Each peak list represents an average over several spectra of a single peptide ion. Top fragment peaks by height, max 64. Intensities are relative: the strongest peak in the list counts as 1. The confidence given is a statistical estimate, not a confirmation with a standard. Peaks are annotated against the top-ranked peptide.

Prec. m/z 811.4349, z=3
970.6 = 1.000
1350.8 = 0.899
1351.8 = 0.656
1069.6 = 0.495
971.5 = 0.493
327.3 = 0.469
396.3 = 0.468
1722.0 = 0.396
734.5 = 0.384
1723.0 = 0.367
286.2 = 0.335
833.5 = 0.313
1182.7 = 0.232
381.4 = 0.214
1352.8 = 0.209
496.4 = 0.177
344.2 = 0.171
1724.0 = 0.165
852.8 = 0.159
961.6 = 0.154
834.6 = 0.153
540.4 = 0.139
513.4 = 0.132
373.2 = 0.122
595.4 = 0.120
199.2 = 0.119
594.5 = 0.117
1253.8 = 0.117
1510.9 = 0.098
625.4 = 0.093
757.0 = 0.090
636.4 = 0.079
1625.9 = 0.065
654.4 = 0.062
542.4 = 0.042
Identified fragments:
y6: 734.5
y7: 833.5
y8: 970.6
y9: 1069.6
y10: 1182.7
y11: 1253.8
y12: 1350.8
y13: 1510.9
y15: 1722.0
b3: 327.3
b5: 513.4
y15-H2O 2+: 852.8
b4-H2O: 396.3
b5-NH3: 496.4
b6-H2O: 594.5
b6-NH3: 595.4
y7 isotope: 834.6
y8 isotope: 971.5
y12 isotope: 1351.8
y15 isotope: 1723.0
Peptide: NVLSVVVPNC[+57.0215]PALVHVC[+57.0215]LQTGR [secure]
Mods: carbamidomethylation on C10 and carbamidomethylation on C17
Theoretical neutral mass: 2431.2828 Da
Share of listed intensity explained: 78%

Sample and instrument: Derived from Zea mays. Method used for fragmentation: HCD. Fragment m/z values are accurate only to about 0.5.